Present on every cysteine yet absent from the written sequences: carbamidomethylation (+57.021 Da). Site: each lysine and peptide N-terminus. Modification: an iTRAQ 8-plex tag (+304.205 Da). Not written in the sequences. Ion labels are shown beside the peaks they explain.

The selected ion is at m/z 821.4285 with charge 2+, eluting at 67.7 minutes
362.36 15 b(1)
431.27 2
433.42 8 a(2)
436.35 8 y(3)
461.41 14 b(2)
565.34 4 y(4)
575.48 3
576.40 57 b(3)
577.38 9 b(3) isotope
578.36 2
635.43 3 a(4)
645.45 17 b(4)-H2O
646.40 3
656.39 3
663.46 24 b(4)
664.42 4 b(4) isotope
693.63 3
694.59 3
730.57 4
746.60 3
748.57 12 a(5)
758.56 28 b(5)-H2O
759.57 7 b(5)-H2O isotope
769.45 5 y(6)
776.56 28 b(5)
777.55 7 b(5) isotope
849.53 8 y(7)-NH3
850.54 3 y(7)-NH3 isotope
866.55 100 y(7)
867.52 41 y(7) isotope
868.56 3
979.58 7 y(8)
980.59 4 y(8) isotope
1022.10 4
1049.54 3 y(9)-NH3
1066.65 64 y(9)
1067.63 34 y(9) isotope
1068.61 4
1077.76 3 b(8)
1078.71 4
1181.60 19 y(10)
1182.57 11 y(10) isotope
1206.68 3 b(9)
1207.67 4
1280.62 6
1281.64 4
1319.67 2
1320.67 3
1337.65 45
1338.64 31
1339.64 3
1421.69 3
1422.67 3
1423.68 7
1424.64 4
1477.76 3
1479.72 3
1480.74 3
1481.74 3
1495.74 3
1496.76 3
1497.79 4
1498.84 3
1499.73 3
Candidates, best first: {"GVDSIPGFEFNR": "99%"}
Theoretical neutral mass: 1640.8465 Da; Matched intensity: 75%; Backbone bonds with an ion: 8 of 11; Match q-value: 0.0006; Observed mass: 1640.842 Da; Order not fixed by the main ion series: G7-F8, F10-R12

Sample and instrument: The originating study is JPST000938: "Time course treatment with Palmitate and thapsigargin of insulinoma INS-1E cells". Source species: Rattus rattus. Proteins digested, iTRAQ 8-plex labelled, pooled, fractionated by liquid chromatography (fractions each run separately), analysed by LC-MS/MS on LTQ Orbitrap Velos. The sample: material: INS-1E insulinoma cells; strain: INS-1E. Digestion was done with trypsin. Instrument and fragmentation method: LTQ Orbitrap Velos, CID. MS2 resolution: low (0.5 m/z tolerance).